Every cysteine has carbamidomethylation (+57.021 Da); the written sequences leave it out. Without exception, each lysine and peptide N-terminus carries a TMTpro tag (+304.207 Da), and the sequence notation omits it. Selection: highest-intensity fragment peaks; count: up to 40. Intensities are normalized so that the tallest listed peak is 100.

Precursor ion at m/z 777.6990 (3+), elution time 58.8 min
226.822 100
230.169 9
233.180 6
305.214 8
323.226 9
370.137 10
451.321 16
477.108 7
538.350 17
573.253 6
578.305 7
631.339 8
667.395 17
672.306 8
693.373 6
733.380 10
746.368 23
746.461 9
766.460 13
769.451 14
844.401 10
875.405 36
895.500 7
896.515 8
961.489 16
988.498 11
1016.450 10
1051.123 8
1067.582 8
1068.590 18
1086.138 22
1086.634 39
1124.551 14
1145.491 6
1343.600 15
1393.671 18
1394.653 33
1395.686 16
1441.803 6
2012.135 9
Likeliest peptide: YYDELPTEGN(deam)EHGQAFR - very likely
Modified residues: deamidation on N10
Formula: C97[13C]7H148N24[15N]2O35
Mass error: -1.0 ppm
Backbone bonds with an ion: 8 of 16
Measured neutral mass: 2330.075 Da
Fragment matches: b4+ (875.405), b3+ (746.368), y12+ (1343.600), b5+ (988.498), y9+ (1016.450), y7+ (844.401), y12++ (672.306), whole tag (305.214), b2+ (631.339), y5+ (578.305), y10+ (1145.491), y10++ (573.253)

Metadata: Proteolytic enzyme: trypsin. Spectrometer: Orbitrap Fusion Lumos.